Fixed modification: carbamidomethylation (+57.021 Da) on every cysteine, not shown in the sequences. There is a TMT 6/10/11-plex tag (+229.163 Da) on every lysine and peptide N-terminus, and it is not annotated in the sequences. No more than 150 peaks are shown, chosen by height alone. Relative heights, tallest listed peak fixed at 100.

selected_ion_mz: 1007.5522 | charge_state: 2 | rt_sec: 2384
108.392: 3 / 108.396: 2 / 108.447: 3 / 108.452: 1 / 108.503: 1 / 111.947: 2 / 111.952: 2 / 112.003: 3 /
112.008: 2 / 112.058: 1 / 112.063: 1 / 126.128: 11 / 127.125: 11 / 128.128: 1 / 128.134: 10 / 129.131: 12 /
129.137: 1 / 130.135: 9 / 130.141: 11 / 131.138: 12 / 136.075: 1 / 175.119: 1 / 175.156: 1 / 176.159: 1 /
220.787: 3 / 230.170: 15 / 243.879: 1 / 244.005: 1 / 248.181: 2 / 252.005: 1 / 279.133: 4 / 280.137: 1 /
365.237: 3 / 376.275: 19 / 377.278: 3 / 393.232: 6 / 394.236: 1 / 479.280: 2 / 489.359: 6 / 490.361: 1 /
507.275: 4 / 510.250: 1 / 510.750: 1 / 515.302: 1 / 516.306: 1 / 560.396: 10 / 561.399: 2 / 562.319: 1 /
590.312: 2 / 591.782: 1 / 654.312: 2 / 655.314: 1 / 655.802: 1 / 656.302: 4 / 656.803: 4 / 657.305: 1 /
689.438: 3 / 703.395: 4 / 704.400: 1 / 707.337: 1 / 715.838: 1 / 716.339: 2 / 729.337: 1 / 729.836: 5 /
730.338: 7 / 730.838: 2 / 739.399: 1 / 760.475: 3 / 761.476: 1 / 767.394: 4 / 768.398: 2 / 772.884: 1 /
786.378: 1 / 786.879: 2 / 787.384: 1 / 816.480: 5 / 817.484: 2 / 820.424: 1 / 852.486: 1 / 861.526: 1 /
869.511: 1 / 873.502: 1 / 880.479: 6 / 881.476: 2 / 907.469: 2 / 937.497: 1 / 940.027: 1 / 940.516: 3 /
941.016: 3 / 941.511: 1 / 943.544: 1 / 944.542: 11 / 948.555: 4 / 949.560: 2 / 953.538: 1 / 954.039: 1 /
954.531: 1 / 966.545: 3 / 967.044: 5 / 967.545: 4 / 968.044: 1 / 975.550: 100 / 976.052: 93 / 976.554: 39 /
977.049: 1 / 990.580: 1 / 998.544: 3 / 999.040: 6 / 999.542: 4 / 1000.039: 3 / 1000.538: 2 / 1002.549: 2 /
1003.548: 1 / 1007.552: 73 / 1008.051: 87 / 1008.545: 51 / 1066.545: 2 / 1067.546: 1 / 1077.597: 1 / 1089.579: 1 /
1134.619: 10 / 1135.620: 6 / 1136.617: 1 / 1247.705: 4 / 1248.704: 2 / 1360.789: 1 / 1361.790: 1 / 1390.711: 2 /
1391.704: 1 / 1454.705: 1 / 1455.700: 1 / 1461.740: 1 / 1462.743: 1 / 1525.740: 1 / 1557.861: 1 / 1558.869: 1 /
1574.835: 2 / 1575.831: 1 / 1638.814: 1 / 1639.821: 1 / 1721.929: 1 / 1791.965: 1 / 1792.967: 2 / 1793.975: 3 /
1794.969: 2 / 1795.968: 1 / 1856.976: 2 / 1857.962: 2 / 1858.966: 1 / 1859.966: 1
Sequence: YNM[Oxidation]LIGESTAEAIK - 99%
Theoretical neutral mass: 2013.0858 Da | Explained intensity: 84% | Backbone bonds with an ion: 13 of 13 | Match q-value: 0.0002 | Source protein: Cell shape-determining protein MreB (mreB, A0A6P1ZK34) | Location: 207-220 | Organism: Oceanidesulfovibrio marinus | Measured neutral mass: 2013.090 Da
Ions assigned: y1 at 376.275, y2 at 489.359, y3 at 560.396, y4 at 689.438, y5 at 760.475, y6 at 861.526, y7 at 948.555, y8 at 1077.597, y9 at 1134.619, y10 at 1247.705, y11 at 1360.789, b1 at 393.232, b2 at 507.275, b3 at 654.312, b4 at 767.394, b5 at 880.479, b6 at 937.497, b7 at 1066.545, b11 at 1454.705, b12 at 1525.740, b13 at 1638.814, y13-CH4SO at 1557.861, b3-CH4SO at 590.312, b4-CH4SO at 703.395, b5-CH4SO at 816.480, b6-CH4SO at 873.502, b7-CH4SO at 1002.549, b8-CH4SO at 1089.579, b11-CH4SO at 1390.711, b12-CH4SO at 1461.740, a1 at 365.237, a2 at 479.280, a4 at 739.399, a5 at 852.486, parent-CH4SO++ at 975.550, parent-H2O++ at 998.544, parent-NH3++ at 999.040, parent++ at 1007.552, imm(Y) at 136.075, intact tag at 230.170, tag reporter at 126.128, tag reporter at 127.125, tag reporter at 128.128, tag reporter at 128.134, tag reporter at 129.131, tag reporter at 129.137, tag reporter at 130.135, tag reporter at 130.141, tag reporter at 131.138, y1 isotope at 377.278, b1 isotope at 394.236, y2 isotope at 490.361, y3 isotope at 561.399, b3 isotope at 655.314, b4-CH4SO isotope at 704.400, y5 isotope at 761.476, b4 isotope at 768.398, b5-CH4SO isotope at 817.484, b5 isotope at 881.476, y7 isotope at 949.560, parent-CH4SO++ isotope at 976.052, parent-CH4SO++ 2nd isotope at 976.554, parent-CH4SO++ 3rd isotope at 977.049, parent-NH3++ isotope at 999.542, parent-NH3++ 2nd isotope at 1000.039, parent-NH3++ 3rd isotope at 1000.538, b7-CH4SO isotope at 1003.548, parent++ isotope at 1008.051, parent++ 2nd isotope at 1008.545, b7 isotope at 1067.546, y9 isotope at 1135.620, y9 2nd isotope at 1136.617, y10 isotope at 1248.704, y11 isotope at 1361.790, b11-CH4SO isotope at 1391.704, b11 isotope at 1455.700, b12-CH4SO isotope at 1462.743, y13-CH4SO isotope at 1558.869, b13 isotope at 1639.821

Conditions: Species: Oceanidesulfovibrio marinus. Sample conditions: run type: fraction series; strain: CS1; material: cells. Digestion: trypsin. Spectra were recorded on Q Exactive Plus using HCD fragmentation.